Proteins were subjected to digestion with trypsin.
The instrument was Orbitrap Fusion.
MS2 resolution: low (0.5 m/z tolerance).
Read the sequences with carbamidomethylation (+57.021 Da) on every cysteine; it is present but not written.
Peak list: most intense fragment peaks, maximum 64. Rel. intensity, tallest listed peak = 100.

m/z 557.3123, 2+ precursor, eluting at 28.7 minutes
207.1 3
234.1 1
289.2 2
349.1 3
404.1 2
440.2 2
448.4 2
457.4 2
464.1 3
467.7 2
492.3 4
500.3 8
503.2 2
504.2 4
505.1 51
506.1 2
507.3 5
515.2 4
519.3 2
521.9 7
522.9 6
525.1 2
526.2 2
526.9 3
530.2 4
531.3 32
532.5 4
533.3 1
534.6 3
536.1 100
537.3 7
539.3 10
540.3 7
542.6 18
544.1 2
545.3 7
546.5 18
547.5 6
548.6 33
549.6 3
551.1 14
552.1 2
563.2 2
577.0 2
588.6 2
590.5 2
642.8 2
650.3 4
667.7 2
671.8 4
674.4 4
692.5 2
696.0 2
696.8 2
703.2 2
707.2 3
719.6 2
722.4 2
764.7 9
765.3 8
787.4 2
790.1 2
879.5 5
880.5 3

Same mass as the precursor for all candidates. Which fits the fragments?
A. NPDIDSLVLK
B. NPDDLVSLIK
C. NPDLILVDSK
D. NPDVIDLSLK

NPDLILVDSK, listed as C.

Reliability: 0.99
Matched peaks: 349.1 -> y3, 440.2 -> b4, 448.4 -> y4, 500.3 -> y9^2+, 548.6 -> precursor-H2O^2+, 674.4 -> y6, 765.3 -> b7